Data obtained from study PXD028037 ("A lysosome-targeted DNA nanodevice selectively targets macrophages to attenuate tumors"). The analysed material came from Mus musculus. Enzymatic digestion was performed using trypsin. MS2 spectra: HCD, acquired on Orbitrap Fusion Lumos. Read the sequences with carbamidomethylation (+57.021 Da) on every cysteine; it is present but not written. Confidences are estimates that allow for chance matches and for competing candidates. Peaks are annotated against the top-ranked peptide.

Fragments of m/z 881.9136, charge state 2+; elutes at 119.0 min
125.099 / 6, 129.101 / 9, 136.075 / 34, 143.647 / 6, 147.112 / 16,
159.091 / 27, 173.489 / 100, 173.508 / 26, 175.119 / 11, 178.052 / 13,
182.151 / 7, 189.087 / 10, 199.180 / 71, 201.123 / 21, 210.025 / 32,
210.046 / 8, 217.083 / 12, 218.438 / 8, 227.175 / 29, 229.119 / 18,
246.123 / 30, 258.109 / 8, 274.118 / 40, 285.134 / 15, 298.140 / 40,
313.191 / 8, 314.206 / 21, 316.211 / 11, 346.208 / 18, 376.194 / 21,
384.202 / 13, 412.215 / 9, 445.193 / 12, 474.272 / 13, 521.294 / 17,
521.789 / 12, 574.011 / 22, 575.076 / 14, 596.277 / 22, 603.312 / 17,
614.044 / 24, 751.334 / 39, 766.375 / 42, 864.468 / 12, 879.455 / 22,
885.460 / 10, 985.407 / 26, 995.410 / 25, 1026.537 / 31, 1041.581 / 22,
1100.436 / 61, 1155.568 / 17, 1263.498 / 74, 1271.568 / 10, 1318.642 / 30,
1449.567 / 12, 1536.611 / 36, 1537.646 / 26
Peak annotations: 147.112 = y1; 346.208 = y3; 474.272 = y4; 603.312 = y5; 766.375 = y6; 879.455 = y7; 1026.537 = y8; 1155.568 = y9; 1318.642 = y10; 217.083 = b2; 445.193 = b4; 129.101 = y1-H2O; 298.140 = b3-H2O; 1271.568 = b10-H2O; 189.087 = a2; 136.075 = Imm-Y
Call: DTVEYEFIYEQAQK
Certainty: confident
Chemical formula: C80H115N17O28 | Precursor mass error: +1.6 ppm | Share of listed intensity explained: 25% | Backbone bonds with an ion: 10 of 13 | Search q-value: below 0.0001 | Organism: Mus musculus